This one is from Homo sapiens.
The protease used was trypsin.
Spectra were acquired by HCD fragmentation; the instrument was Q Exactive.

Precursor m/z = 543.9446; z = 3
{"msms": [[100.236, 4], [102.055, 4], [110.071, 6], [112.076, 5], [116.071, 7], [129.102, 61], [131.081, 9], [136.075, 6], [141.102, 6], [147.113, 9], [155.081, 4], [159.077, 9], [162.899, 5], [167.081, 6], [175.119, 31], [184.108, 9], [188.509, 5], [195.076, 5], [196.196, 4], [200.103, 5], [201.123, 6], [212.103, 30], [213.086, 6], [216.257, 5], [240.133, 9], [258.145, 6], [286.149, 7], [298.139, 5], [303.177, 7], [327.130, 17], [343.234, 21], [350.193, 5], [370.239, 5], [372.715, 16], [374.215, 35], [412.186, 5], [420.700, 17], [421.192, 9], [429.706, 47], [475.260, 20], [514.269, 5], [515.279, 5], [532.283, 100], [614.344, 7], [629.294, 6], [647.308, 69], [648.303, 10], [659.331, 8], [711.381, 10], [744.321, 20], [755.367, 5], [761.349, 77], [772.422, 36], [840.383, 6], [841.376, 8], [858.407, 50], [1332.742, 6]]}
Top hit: KEKDISAPNDGTAQR, 99%
Formula: C66H112N22O26
Calculated monoisotopic mass: 1628.8118 Da
Explained intensity: 73%
Bonds covered: 10 of 14
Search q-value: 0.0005
Ion assignments: 175.119 [y1], 303.177 [y2], 374.215 [y3], 475.260 [y4], 532.283 [y5], 647.308 [y6], 761.349 [y7], 858.407 [y8], 429.706 [y8++], 258.145 [b2], 614.344 [b5], 772.422 [b7], 286.149 [y2-NH3], 514.269 [y5-H2O], 629.294 [y6-H2O], 744.321 [y7-NH3], 840.383 [y8-H2O], 841.376 [y8-NH3], 420.700 [y8-H2O++], 421.192 [y8-NH3++], 240.133 [b2-H2O], 131.081 [int(SA-CO)], 159.077 [int(SA)], 184.108 [int(PN-CO)], 200.103 [int(AQ)], 201.123 [int(IS)], 212.103 [int(PN)], 327.130 [int(PND)], 102.055 [Imm-E]